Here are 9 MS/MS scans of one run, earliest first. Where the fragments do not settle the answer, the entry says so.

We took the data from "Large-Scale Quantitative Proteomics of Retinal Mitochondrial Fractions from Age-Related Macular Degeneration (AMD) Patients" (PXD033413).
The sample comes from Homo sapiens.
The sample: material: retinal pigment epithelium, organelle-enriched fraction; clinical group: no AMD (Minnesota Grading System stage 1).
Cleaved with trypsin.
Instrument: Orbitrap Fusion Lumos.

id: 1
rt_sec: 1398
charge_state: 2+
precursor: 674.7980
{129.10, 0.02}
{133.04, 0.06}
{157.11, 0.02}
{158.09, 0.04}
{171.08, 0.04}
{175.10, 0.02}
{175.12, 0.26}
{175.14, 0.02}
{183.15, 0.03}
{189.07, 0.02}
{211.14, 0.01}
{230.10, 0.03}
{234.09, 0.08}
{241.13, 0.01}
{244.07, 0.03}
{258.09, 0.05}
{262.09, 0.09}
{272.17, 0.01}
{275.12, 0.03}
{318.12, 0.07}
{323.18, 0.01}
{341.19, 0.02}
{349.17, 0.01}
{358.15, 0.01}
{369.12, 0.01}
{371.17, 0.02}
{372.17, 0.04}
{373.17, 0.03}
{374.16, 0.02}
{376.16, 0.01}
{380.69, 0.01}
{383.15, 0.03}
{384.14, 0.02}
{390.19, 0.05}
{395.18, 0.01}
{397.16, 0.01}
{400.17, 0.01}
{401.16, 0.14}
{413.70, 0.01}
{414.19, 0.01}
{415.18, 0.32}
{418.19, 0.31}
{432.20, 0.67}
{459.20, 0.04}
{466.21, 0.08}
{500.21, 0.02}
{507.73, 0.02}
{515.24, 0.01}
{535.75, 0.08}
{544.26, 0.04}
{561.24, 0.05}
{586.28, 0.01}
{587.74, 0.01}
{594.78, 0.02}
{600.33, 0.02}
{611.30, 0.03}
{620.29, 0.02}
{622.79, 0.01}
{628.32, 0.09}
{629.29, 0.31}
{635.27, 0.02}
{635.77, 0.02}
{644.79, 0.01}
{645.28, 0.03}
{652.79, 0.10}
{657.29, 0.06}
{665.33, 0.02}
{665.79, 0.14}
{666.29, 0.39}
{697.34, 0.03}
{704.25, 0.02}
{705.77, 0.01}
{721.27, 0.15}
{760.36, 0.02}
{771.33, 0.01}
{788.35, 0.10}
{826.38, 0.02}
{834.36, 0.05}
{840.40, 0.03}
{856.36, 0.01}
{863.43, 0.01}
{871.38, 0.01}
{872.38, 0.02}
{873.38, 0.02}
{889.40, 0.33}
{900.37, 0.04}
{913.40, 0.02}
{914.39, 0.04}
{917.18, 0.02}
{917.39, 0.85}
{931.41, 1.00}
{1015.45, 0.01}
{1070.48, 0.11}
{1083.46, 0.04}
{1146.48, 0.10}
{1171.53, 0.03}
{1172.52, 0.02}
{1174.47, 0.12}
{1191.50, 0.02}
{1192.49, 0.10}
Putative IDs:
1. C[Carbamidomethyl]TRPIC[Carbamidomethyl]EPC[Carbamidomethyl]R, 99%
Explained peaks: 175.12 = y(1), 432.20 = y(3), 561.24 = y(4), 721.27 = y(5), 834.36 = y(6), 931.41 = y(7), 466.21 = y(7)²⁺, 544.26 = y(8)²⁺, 594.78 = y(9)²⁺, 262.09 = b(2), 418.19 = b(3), 515.24 = b(4), 628.32 = b(5), 788.35 = b(6), 917.39 = b(7), 459.20 = b(7)²⁺, 507.73 = b(8)²⁺, 1174.47 = b(9), 587.74 = b(9)²⁺, 157.11 = y(1)-H2O, 158.09 = y(1)-NH3, 318.12 = y(2)-NH3, 414.19 = y(3)-H2O, 415.18 = y(3)-NH3, 704.25 = y(5)-NH3, 913.40 = y(7)-H2O, 914.39 = y(7)-NH3, 1070.48 = y(8)-NH3, 535.75 = y(8)-NH3²⁺, 1171.53 = y(9)-NH3, 244.07 = b(2)-H2O, 400.17 = b(3)-H2O, 401.16 = b(3)-NH3, 611.30 = b(5)-NH3, 771.33 = b(6)-NH3, 900.37 = b(7)-NH3, 133.04 = a(1), 234.09 = a(2), 390.19 = a(3), 600.33 = a(5), 760.36 = a(6), 889.40 = a(7), 1146.48 = a(9), 665.79 = precursor-H2O²⁺, 666.29 = precursor-NH3²⁺, 183.15 = internal PI-CO, 211.14 = internal PI, 230.10 = internal PC[Carbamidomethyl]-CO, 258.09 = internal PC[Carbamidomethyl], 371.17 = internal PIC[Carbamidomethyl], 500.21 = internal PIC[Carbamidomethyl]E

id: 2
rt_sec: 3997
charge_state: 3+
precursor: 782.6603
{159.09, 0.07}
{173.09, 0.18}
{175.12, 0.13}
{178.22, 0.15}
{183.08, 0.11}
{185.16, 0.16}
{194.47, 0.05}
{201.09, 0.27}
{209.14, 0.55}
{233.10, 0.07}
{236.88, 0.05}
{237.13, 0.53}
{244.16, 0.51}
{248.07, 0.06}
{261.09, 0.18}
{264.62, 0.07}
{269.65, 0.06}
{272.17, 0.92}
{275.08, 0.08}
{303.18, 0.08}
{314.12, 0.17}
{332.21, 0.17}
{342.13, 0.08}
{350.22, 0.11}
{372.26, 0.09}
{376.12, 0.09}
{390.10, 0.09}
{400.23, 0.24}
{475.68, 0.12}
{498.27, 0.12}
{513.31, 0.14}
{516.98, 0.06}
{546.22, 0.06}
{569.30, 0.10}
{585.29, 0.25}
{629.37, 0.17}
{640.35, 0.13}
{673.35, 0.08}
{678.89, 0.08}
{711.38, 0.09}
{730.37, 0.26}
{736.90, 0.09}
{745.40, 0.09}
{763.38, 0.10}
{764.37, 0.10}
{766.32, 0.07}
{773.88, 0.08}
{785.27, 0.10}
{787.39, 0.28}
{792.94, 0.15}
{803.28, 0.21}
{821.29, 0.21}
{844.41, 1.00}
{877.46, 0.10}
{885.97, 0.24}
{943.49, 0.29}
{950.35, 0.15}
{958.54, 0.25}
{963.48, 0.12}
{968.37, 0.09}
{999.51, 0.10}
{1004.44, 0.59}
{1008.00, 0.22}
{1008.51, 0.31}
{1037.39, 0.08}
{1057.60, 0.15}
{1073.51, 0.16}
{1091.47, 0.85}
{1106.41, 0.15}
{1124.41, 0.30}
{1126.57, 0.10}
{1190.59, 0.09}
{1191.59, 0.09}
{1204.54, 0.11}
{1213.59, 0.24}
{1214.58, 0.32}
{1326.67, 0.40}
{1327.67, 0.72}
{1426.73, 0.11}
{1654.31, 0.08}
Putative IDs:
1. TGSC[Carbamidomethyl]C[Carbamidomethyl]GPTFSSLSC[Carbamidomethyl]GGGC[Carbamidomethyl]LQPR, 99%
Explained peaks: 175.12 = y(1), 272.17 = y(2), 400.23 = y(3), 513.31 = y(4), 673.35 = y(5), 730.37 = y(6), 787.39 = y(7), 844.41 = y(8), 1004.44 = y(9), 1091.47 = y(10), 1204.54 = y(11), 821.29 = b(8), 968.37 = b(9), 803.28 = b(8)-H2O, 950.35 = b(9)-H2O, 1037.39 = b(10)-H2O, 1124.41 = b(11)-H2O, 275.08 = internal C[Carbamidomethyl]GG
Likely also present: HVISYSLSPFEQR (2+, m/z 781.90): 237.13 = b(2), 303.18 = y(2), 350.22 = b(3), 763.38 = y(6), 963.48 = y(8), 1213.59 = y(10), 1326.67 = y(11)

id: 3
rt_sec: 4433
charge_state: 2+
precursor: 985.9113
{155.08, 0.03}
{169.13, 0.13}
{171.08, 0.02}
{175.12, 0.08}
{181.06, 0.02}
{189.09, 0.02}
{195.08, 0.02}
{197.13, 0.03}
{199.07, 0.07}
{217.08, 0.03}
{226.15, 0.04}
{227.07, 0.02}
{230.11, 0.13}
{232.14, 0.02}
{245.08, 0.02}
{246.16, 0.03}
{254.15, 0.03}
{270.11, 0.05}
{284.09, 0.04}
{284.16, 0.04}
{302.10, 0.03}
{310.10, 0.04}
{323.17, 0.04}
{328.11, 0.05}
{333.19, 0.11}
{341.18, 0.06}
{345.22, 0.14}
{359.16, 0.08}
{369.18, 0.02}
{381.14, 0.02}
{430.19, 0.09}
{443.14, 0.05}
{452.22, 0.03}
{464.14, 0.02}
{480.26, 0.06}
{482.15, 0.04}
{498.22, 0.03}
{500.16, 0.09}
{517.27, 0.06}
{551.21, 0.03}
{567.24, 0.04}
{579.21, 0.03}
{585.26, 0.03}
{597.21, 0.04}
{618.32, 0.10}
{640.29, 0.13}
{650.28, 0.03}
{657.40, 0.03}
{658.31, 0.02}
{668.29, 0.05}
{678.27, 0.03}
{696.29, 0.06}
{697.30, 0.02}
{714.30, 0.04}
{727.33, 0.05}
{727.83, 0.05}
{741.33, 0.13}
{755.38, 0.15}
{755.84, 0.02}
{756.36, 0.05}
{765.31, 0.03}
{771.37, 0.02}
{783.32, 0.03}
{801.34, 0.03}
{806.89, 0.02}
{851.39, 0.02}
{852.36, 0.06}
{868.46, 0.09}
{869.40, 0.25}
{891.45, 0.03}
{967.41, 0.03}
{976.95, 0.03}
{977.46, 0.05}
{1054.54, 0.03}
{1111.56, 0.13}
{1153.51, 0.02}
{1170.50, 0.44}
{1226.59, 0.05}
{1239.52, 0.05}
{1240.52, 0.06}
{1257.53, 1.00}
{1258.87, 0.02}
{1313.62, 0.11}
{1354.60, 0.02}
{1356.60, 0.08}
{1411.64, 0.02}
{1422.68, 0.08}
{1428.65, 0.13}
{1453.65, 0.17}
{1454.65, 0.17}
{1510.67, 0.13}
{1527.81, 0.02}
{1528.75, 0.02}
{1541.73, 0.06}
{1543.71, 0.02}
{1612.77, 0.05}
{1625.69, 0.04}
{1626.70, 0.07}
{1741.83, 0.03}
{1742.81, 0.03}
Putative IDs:
1. ESEDGPVSWDQTC[Carbamidomethyl]FSAR, 99%
Explained peaks: 175.12 = y(1), 246.16 = y(2), 333.19 = y(3), 480.26 = y(4), 640.29 = y(5), 741.33 = y(6), 869.40 = y(7), 1170.50 = y(9), 1257.53 = y(10), 1356.60 = y(11), 1453.65 = y(12), 727.33 = y(12)²⁺, 1510.67 = y(13), 755.84 = y(13)²⁺, 1625.69 = y(14), 217.08 = b(2), 714.30 = b(7), 852.36 = y(7)-NH3, 1239.52 = y(10)-H2O, 199.07 = b(2)-H2O, 328.11 = b(3)-H2O, 443.14 = b(4)-H2O, 500.16 = b(5)-H2O, 597.21 = b(6)-H2O, 696.29 = b(7)-H2O, 783.32 = b(8)-H2O, 189.09 = a(2), 155.08 = internal GP, 169.13 = internal PV-CO, 197.13 = internal PV, 227.07 = internal ED-H2O, 230.11 = internal QT, 245.08 = internal ED, 254.15 = internal GPV, 270.11 = internal DGP, 284.09 = internal EDG-H2O, 284.16 = internal PVS, 302.10 = internal EDG, 341.18 = internal GPVS, 369.18 = internal DGPV, 727.83 = y(12)²⁺+i, 1240.52 = y(10)-H2O+i, 1454.65 = y(12)+i, 1626.70 = y(14)+i

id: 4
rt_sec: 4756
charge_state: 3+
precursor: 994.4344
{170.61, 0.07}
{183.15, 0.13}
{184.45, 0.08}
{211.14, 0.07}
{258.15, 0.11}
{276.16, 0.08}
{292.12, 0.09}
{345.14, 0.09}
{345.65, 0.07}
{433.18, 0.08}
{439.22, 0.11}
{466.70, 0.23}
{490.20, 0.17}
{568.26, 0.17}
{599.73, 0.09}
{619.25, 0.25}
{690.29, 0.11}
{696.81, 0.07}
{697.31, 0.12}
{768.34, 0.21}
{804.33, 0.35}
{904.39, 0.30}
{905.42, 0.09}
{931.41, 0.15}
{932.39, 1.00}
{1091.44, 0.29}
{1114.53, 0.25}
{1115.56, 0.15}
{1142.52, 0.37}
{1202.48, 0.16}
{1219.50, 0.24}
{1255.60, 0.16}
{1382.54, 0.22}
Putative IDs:
1. RSMDEANQPLLTDQYQC[Carbamidomethyl]YAEEYEK, 99%
Explained peaks: 276.16 = y(2), 439.22 = y(3), 568.26 = y(4), 697.31 = y(5), 768.34 = y(6), 931.41 = y(7), 1091.44 = y(8), 1219.50 = y(9), 1382.54 = y(10), 490.20 = b(4), 619.25 = b(5), 690.29 = b(6), 345.65 = b(6)²⁺, 804.33 = b(7), 932.39 = b(8), 466.70 = b(8)²⁺, 1142.52 = b(10), 1255.60 = b(11), 258.15 = y(2)-H2O, 1202.48 = y(9)-NH3, 1114.53 = a(10), 183.15 = internal PL-CO, 211.14 = internal PL, 345.14 = internal TDQ

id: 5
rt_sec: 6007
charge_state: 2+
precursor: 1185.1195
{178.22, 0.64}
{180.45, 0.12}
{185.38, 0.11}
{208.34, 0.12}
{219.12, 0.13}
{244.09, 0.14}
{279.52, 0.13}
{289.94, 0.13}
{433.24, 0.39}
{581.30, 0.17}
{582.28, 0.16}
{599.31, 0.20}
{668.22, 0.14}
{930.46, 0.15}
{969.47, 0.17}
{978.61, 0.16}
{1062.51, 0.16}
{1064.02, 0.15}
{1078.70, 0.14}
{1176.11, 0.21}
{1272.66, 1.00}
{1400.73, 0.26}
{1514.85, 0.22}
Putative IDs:
1. ELENLQELKPLDQC[Carbamidomethyl]LIGQTK, 90%
Explained peaks: 433.24 = y(4), 1062.51 = y(9), 1272.66 = y(11), 1400.73 = y(12), 599.31 = b(5), 969.47 = b(8), 930.46 = y(8)-NH3, 581.30 = b(5)-H2O, 582.28 = b(5)-NH3, 1176.11 = precursor-H2O²⁺, 244.09 = internal EN

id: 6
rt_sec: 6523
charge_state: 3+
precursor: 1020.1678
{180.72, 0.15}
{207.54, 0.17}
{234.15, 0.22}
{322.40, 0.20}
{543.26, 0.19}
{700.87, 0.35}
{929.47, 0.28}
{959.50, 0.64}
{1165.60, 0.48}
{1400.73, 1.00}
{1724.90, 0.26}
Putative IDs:
1. NSPMAQTPPC[Carbamidomethyl]HLPNIPGVTSPGTLIEDSK, 60%
2. none of these, 40%
Explained peaks: 234.15 = y(2), 959.50 = y(9), 1400.73 = y(14), 700.87 = y(14)²⁺, 1724.90 = y(17)

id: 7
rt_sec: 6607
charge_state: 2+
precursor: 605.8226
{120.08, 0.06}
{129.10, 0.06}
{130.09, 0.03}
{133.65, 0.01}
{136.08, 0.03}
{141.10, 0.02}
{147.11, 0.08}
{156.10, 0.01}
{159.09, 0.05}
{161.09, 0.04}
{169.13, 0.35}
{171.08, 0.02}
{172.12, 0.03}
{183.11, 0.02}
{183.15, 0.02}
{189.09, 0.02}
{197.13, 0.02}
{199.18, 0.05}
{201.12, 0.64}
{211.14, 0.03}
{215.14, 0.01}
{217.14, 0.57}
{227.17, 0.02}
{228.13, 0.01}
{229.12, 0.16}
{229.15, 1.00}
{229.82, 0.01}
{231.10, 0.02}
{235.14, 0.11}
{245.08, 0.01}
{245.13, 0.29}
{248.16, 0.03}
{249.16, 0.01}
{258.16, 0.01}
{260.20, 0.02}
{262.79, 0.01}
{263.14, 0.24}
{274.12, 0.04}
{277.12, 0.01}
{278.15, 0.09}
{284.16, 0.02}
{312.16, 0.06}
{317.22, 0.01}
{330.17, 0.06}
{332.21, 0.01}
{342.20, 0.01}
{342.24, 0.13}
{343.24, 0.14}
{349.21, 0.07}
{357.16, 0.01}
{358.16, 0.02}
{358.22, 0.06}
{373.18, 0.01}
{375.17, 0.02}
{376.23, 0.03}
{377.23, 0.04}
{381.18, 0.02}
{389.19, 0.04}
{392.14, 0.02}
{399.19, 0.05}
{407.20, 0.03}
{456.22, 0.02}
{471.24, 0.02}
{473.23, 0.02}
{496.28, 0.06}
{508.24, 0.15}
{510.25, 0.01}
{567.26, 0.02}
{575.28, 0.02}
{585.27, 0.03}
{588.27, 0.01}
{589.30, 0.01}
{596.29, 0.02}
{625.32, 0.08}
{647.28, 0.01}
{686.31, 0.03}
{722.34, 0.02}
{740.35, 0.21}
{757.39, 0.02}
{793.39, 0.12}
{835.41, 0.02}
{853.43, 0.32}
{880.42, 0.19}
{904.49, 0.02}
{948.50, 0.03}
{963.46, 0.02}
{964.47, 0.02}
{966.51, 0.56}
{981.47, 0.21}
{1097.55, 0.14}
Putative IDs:
1. IMLLDEFTTK, 99%
Explained peaks: 147.11 = y(1), 248.16 = y(2), 349.21 = y(3), 496.28 = y(4), 625.32 = y(5), 740.35 = y(6), 853.43 = y(7), 966.51 = y(8), 1097.55 = y(9), 245.13 = b(2), 358.22 = b(3), 129.10 = y(1)-H2O, 130.09 = y(1)-NH3, 722.34 = y(6)-H2O, 948.50 = y(8)-H2O, 217.14 = a(2), 342.20 = internal LLD, 358.16 = internal LDE, 392.14 = internal DEF, 471.24 = internal LLDE, 120.08 = imm F

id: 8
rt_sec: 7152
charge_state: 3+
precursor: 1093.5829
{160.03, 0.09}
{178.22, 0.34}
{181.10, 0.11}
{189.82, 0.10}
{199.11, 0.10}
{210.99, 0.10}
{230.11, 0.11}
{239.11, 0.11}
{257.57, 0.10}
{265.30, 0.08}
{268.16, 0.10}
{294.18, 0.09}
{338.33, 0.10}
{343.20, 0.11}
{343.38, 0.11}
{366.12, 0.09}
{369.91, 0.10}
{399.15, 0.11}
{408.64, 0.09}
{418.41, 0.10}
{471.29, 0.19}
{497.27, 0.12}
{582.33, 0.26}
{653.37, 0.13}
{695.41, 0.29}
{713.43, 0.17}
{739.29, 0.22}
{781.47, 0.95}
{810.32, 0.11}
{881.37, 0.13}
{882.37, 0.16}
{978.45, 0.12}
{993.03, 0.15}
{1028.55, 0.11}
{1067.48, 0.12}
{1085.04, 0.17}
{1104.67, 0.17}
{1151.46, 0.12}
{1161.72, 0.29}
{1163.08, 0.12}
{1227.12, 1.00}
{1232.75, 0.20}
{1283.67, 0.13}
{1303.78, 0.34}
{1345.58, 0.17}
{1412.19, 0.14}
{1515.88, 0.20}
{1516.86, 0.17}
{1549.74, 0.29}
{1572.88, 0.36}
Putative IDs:
1. LTAGLGSLIPEGDAGPDAAGPDAAGPLLPGRPQVK, 90%
Explained peaks: 471.29 = y(4), 781.47 = y(7), 1104.67 = y(10), 1161.72 = y(11), 1232.75 = y(12), 1303.78 = y(13), 1515.88 = y(15), 1572.88 = y(16), 1227.12 = y(26)²⁺, 1283.67 = y(27)²⁺, 343.20 = b(4), 713.43 = b(8), 268.16 = b(3)-H2O, 582.33 = b(7)-H2O, 695.41 = b(8)-H2O, 230.11 = internal TAG, 399.15 = internal PEGD

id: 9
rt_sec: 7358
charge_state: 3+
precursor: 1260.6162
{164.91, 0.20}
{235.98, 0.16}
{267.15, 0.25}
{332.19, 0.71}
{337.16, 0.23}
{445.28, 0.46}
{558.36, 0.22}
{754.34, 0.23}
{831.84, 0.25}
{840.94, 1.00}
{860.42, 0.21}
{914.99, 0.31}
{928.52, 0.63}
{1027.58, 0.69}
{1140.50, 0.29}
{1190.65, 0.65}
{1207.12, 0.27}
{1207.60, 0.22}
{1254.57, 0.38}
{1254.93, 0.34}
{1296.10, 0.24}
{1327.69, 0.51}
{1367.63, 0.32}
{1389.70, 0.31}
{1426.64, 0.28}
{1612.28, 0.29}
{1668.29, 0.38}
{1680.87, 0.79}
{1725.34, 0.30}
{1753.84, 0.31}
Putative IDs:
1. FFSDKETFHDIAQVASEFPGAQHYVGGNAALIGQK, 90%
Explained peaks: 332.19 = y(3), 445.28 = y(4), 558.36 = y(5), 928.52 = y(10), 1027.58 = y(11), 1190.65 = y(12), 1327.69 = y(13), 1680.87 = y(17), 840.94 = y(17)²⁺, 1207.12 = y(24)²⁺, 1389.70 = y(27)²⁺, 754.34 = b(6), 1367.63 = b(11), 1668.29 = b(31)²⁺, 860.42 = b(15)-NH3²⁺, 267.15 = a(2), 1254.93 = precursor-NH3³⁺, 337.16 = internal AQH